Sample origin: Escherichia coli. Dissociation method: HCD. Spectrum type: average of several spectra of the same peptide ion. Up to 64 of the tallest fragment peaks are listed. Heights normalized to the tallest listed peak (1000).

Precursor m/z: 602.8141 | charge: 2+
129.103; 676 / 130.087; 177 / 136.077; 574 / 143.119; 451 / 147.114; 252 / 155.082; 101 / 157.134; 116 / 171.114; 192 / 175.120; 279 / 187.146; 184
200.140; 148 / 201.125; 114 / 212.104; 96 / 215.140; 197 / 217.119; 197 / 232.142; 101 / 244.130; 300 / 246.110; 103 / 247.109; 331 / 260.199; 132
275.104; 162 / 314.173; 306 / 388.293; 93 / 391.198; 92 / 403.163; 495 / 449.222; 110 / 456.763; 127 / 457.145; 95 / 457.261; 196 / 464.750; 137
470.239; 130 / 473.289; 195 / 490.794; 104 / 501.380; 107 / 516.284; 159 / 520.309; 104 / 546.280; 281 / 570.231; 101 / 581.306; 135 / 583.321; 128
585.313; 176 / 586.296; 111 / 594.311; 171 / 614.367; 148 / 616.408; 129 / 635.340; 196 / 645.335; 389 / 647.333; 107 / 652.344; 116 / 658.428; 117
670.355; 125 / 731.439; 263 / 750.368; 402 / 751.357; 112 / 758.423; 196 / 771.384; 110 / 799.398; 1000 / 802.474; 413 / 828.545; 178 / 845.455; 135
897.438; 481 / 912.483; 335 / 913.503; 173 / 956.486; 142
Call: Q[Gln->pyro-Glu]YQADDLKLK
How sure: almost certain
Not ruled out: -
PTMs: cyclisation to pyroglutamate on Q1
Chemical formula: C54H85N13O18
Calculated mass: 1203.6136 Da
Intensity explained: 33%
Bonds covered: 8 of 9
Species: Escherichia coli
Annotated peaks: 147.114 y1; 260.199 y2; 388.293 y3; 501.380 y4; 616.408 y5; 731.439 y6; 802.474 y7; 275.104 b2; 403.163 b3; 129.103 y1-18; 130.087 y1-17; 913.503 y8-17; 456.763 y8-18(2+); 457.261 y8-17(2+); 247.109 a2; 594.311 precursor-17(2+); 136.077 immonium Y